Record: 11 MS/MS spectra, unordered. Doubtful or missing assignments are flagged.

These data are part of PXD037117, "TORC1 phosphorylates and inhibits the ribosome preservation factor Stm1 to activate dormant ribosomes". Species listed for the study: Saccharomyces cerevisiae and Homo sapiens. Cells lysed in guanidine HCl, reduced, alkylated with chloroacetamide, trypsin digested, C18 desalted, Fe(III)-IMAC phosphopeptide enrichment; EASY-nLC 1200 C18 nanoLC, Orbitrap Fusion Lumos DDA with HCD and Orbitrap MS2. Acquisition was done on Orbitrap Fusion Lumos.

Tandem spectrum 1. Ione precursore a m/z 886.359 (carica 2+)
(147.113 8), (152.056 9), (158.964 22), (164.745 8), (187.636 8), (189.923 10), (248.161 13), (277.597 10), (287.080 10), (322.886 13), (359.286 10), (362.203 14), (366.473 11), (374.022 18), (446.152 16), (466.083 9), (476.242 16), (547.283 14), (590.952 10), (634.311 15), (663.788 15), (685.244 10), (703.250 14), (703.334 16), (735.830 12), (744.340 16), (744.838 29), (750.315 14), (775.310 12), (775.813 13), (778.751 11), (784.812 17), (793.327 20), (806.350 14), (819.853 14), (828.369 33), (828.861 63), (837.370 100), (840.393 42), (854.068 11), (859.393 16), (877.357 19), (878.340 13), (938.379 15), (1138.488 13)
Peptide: ADSGDTSSIHS[Phospho]SANNTK
Match probability: 0.80
Other candidates: ADSGDTSSIHSS[Phospho]ANNTK - 0.20
The doubt is over which residue is modified.
Identified fragments for the leading candidate:
* 147.113 = y1+
* 248.161 = y2+
* 362.203 = y3+
* 476.242 = y4+
* 547.283 = y5+
* 634.311 = y6+
* 938.379 = y8+
* 1138.488 = y10+
* 663.788 = y12++
* 793.327 = y15++
* 446.152 = b5+
* 703.334 = y7-H3PO4+
* 840.393 = y8-H3PO4+
* 744.340 = y15-H3PO4++
* 784.812 = y15-NH3++
* 703.250 = b8-H2O+
* 837.370 = precursor-H3PO4++
* 877.357 = precursor-H2O++

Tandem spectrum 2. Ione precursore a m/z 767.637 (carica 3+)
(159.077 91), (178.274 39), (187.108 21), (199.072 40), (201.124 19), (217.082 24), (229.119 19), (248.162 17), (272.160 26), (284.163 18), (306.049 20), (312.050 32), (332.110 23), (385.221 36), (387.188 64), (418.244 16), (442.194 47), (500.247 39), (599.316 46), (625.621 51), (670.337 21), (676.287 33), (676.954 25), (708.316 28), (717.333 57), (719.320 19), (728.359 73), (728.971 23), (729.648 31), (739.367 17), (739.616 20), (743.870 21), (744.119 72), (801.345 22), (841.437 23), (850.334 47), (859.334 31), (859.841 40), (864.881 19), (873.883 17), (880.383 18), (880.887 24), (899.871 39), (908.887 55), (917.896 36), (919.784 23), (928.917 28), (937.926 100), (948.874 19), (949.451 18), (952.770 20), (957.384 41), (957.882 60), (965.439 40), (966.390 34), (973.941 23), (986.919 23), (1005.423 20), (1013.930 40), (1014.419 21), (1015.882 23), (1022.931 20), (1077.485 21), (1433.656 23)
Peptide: SALDVGEHS[Phospho]DS[Phospho]SDIEVDHTK
Match probability: 0.40
Other candidates: SALDVGEHS[Phospho]DSS[Phospho]DIEVDHTK - 0.30; SALDVGEHSDS[Phospho]S[Phospho]DIEVDHTK - 0.30
The doubt is over which residue is modified.
Identified fragments for the leading candidate:
* 248.162 = y2+
* 385.221 = y3+
* 500.247 = y4+
* 599.316 = y5+
* 728.359 = y6+
* 841.437 = y7+
* 159.077 = b2+
* 272.160 = b3+
* 387.188 = b4+
* 859.334 = y15-H3PO4++
* 966.390 = y17-H3PO4++
* 1022.931 = y18-H3PO4++
* 859.841 = y15-H3PO4++ isotope

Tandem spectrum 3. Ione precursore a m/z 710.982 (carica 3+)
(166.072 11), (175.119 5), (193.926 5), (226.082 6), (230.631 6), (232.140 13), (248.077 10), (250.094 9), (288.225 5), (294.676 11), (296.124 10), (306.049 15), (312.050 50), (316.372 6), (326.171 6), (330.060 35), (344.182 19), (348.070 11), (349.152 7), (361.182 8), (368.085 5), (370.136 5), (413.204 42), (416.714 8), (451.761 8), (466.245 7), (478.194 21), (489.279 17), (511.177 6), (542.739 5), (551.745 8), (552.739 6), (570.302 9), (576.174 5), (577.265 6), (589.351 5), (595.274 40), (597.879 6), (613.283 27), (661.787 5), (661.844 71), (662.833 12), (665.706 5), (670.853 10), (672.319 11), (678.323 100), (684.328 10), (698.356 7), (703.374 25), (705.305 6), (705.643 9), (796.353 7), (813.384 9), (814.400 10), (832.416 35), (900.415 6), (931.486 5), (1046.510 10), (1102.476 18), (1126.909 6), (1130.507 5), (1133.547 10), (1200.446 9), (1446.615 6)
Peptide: RSS[Phospho]IGSQDSSDVEDVKEGR
Match probability: 0.35
Other candidates: RS[Phospho]SIGSQDSSDVEDVKEGR - 0.35; RSSIGS[Phospho]QDSSDVEDVKEGR - 0.30
The doubt is over which residue is modified.
Identified fragments for the leading candidate:
* 175.119 = y1+
* 232.140 = y2+
* 361.182 = y3+
* 489.279 = y4+
* 294.676 = y5++
* 703.374 = y6+
* 832.416 = y7+
* 416.714 = y7++
* 931.486 = y8+
* 466.245 = y8++
* 1046.510 = y9+
* 1133.547 = y10+
* 1200.446 = b11+
* 814.400 = y7-H2O+
* 570.302 = b6-H3PO4+
* 698.356 = b7-H3PO4+
* 813.384 = b8-H3PO4+
* 900.415 = b9-H3PO4+
* 1102.476 = b11-H3PO4+
* 551.745 = b11-H3PO4++
* 678.323 = precursor-H3PO4+++
* 705.305 = precursor-NH3+++
* 705.643 = precursor-NH3+++ isotope

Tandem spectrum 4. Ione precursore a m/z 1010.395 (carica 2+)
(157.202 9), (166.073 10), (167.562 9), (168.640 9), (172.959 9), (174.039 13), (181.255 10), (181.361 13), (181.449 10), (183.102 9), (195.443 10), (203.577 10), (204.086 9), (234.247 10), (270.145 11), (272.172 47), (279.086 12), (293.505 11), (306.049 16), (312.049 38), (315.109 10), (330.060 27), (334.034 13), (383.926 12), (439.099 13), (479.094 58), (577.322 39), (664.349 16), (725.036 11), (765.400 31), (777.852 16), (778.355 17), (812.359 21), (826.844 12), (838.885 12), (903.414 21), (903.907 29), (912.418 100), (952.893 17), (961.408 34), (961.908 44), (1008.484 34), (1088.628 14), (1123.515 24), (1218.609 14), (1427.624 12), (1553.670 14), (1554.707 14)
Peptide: unassigned

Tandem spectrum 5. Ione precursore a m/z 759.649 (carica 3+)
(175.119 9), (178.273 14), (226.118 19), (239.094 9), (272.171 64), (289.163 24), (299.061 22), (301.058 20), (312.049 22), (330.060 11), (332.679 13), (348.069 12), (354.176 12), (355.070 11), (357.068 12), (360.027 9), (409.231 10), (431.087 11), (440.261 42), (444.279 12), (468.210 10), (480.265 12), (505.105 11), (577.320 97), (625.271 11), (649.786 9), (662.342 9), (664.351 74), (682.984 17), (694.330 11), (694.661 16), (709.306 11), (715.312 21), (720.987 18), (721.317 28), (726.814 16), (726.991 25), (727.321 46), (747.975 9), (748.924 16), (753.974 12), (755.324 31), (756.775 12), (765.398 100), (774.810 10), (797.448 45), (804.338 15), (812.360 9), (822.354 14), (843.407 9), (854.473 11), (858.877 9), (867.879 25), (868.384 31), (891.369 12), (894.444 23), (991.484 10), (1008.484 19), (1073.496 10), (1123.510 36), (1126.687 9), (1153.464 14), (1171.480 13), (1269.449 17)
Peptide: TRS[Phospho]LSS[Phospho]QSFDNETSPAHPR
Match probability: 0.35
Other candidates: T[Phospho]RSLSS[Phospho]QSFDNETSPAHPR - 0.25; TRS[Phospho]LSSQS[Phospho]FDNETSPAHPR - 0.10; TRSLS[Phospho]S[Phospho]QSFDNETSPAHPR - 0.10
The doubt is over which residue is modified.
Identified fragments for the leading candidate:
* 175.119 = y1+
* 272.171 = y2+
* 409.231 = y3+
* 480.265 = y4+
* 577.320 = y5+
* 289.163 = y5++
* 664.351 = y6+
* 332.679 = y6++
* 765.398 = y7+
* 894.444 = y8+
* 1008.484 = y9+
* 1123.510 = y10+
* 625.271 = b5+
* 1269.449 = b10+
* 756.775 = b12++
* 440.261 = b4-H3PO4+
* 822.354 = b7-H3PO4+
* 1171.480 = b10-H3PO4+
* 726.991 = precursor-H3PO4+++
* 753.974 = precursor-NH3+++
* 727.321 = precursor-H3PO4+++ isotope

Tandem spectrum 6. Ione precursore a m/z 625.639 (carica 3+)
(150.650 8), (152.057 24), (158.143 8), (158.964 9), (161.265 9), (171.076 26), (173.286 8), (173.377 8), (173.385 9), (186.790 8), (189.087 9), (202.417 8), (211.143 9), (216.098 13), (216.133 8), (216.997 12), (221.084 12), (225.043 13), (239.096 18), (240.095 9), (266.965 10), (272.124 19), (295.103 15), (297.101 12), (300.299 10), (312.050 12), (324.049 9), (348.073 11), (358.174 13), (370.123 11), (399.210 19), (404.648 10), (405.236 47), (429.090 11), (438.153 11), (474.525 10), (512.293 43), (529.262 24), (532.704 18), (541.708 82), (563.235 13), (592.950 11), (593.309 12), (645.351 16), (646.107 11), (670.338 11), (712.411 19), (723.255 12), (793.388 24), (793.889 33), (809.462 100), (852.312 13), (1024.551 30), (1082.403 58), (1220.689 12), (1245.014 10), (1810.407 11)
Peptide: STTPTS[Phospho]PVSQPSIISHR
Match probability: 0.98
Chemical formula: C76H128N23O30P
Identified fragments:
* 399.210 = y3+
* 512.293 = y4+
* 712.411 = y6+
* 809.462 = y7+
* 405.236 = y7++
* 1024.551 = y9+
* 1220.689 = y11+
* 793.388 = y14++
* 529.262 = y14+++
* 189.087 = b2+
* 645.351 = y12-H3PO4++
* 171.076 = b2-H2O+
* 272.124 = b3-H2O+
* 793.889 = y14++ isotope

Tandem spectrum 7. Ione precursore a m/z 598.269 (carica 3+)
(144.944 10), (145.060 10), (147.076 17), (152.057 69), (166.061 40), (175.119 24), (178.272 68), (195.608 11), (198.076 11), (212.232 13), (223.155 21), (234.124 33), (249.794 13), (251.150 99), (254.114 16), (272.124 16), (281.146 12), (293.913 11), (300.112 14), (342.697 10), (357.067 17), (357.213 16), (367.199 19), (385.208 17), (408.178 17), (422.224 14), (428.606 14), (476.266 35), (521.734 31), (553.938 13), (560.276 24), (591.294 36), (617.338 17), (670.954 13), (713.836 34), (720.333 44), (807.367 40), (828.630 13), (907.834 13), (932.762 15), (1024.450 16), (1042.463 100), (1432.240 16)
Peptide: none found

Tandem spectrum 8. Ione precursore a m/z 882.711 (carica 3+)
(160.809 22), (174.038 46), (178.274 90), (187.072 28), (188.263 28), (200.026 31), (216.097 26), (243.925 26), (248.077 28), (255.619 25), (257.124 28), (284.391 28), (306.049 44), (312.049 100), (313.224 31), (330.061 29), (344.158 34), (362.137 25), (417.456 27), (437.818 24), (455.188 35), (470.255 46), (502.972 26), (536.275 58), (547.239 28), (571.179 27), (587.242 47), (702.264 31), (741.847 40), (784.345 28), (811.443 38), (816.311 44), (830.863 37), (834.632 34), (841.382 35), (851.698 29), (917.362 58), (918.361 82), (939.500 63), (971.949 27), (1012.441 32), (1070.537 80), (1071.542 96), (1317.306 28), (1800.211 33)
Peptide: unknown

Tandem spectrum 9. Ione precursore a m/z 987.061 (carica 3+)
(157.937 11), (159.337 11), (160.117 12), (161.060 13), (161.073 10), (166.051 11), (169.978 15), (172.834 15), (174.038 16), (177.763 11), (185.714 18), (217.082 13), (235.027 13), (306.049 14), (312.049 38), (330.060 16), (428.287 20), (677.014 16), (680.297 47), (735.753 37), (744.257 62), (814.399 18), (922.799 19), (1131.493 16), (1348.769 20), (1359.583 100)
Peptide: no reliable match

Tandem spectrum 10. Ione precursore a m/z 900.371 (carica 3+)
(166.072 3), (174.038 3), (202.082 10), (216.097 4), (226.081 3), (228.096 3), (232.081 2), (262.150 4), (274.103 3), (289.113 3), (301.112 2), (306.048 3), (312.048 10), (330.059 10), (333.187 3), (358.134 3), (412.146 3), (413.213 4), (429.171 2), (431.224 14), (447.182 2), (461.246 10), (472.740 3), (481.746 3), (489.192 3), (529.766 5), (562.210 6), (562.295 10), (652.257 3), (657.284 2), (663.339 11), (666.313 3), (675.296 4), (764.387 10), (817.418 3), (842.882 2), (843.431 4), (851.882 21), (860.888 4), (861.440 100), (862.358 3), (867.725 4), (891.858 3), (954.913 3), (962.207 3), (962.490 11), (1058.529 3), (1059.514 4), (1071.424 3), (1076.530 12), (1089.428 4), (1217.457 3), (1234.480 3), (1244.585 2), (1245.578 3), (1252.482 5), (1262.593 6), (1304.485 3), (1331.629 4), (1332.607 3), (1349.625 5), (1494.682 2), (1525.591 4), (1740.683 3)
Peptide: SNSSADIS[Phospho]DTEYSGENTPTTTGAASR
Match probability: 0.60
Other candidates: SNSSADISDT[Phospho]EYSGENTPTTTGAASR - 0.35; SNSSADISDTEYS[Phospho]GENTPTTTGAASR - 0.05
The doubt is over which residue is modified.
Identified fragments for the leading candidate:
* 262.150 = y2+
* 333.187 = y3+
* 461.246 = y5+
* 562.295 = y6+
* 663.339 = y7+
* 764.387 = y8+
* 861.440 = y9+
* 431.224 = y9++
* 962.490 = y10+
* 481.746 = y10++
* 1076.530 = y11+
* 1262.593 = y13+
* 1349.625 = y14+
* 202.082 = b2+
* 289.113 = b3+
* 447.182 = b5+
* 562.210 = b6+
* 675.296 = b7+
* 843.431 = y9-H2O+
* 472.740 = y10-H2O++
* 1058.529 = y11-H2O+
* 529.766 = y11-H2O++
* 1244.585 = y13-H2O+
* 1245.578 = y13-NH3+
* 1332.607 = y14-NH3+
* 666.313 = y14-H2O++
* 1494.682 = y15-H2O+
* 358.134 = b4-H2O+
* 429.171 = b5-H2O+
* 657.284 = b7-H2O+
* 1089.428 = b11-H3PO4+
* 1252.482 = b12-H3PO4+
* 1525.591 = b15-H3PO4+
* 1740.683 = b17-H3PO4+
* 216.097 = internal NT
* 274.103 = internal SAD
* 301.112 = internal GEN

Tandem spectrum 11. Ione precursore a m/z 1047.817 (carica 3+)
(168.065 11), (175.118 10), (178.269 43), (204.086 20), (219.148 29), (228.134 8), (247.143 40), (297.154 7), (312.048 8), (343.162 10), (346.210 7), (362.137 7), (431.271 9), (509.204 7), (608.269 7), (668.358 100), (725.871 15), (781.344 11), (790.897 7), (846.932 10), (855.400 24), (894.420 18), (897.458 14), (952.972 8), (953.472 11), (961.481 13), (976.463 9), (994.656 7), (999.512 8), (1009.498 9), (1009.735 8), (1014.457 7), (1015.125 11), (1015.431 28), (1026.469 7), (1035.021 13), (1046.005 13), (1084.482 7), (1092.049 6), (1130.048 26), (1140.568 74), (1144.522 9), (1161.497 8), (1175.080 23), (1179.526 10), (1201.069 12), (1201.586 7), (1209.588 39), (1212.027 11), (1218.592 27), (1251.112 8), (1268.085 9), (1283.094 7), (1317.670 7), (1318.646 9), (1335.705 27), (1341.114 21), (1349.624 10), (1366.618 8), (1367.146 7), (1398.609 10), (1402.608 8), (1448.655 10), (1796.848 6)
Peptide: VFVDM[Oxidation]SS[Phospho]PNFQTLEDPHRDEIINSVR
Match probability: 0.98
Chemical formula: C132H206N37O48PS
Identified fragments:
* 175.118 = y1+
* 1335.705 = y11+
* 668.358 = y11++
* 725.871 = y12++
* 846.932 = y14++
* 897.458 = y15++
* 961.481 = y16++
* 1035.021 = y17++
* 1092.049 = y18++
* 1140.568 = y19++
* 1341.114 = y22++
* 1398.609 = y23++
* 247.143 = b2+
* 346.210 = b3+
* 608.269 = b5+
* 952.972 = y16-NH3++
* 1175.080 = y20-H3PO4++
* 1218.592 = y21-H3PO4++
* 1349.624 = y23-H3PO4++
* 1366.618 = y23-CH4SO++
* 219.148 = a2+
* 1026.469 = precursor-CH4SO+++
* 228.134 = internal IN
* 362.137 = internal VDM[Oxidation]
* 509.204 = internal FVDM[Oxidation]
* 953.472 = y16-NH3++ isotope